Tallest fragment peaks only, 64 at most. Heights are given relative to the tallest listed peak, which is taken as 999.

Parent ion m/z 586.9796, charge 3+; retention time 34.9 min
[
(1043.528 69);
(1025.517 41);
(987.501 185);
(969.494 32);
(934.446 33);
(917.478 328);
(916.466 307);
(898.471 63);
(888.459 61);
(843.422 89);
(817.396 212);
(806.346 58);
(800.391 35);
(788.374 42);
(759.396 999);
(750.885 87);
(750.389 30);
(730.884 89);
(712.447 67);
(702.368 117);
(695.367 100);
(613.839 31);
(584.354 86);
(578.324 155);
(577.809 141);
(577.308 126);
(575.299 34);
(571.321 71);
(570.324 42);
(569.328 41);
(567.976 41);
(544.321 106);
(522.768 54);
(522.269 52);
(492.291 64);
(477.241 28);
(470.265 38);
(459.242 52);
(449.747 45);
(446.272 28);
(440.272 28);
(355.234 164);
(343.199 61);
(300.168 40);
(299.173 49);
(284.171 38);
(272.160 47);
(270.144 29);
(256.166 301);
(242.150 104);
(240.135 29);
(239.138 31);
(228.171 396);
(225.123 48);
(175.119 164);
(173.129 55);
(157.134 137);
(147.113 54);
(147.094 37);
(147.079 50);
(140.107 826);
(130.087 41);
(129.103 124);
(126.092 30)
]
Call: GK[+56.0262]GAYQDRDKPAQIR [0.90]
Modified residues: propionylation on K2
Elemental formula: C75H123N25O24
Calculated monoisotopic mass: 1757.9173 Da
Precursor error: -0.2 ppm
Explained intensity: 27%
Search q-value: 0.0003
Protein: T-complex protein 1 subunit delta (CCT4, P50991)
Taxon: Homo sapiens
Assigned peaks:
y1	175.119
b2-NH3	225.123
b2	242.150
b3	299.173
y8++	492.291
y14+++	567.976
y5	584.354
y10++	613.839
y11++	695.367
y6	712.447
y12++	730.884
y13-H2O++	750.389
y13-NH3++	750.885
y13++	759.396

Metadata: This sample is of Homo sapiens origin. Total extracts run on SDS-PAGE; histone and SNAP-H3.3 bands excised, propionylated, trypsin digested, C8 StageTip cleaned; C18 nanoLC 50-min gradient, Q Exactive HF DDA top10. Sample conditions: strain: U2OS; material: cells (histone gel bands from total extract). Digestion protease: trypsin. Recorded with HCD fragmentation (instrument: Q Exactive HF).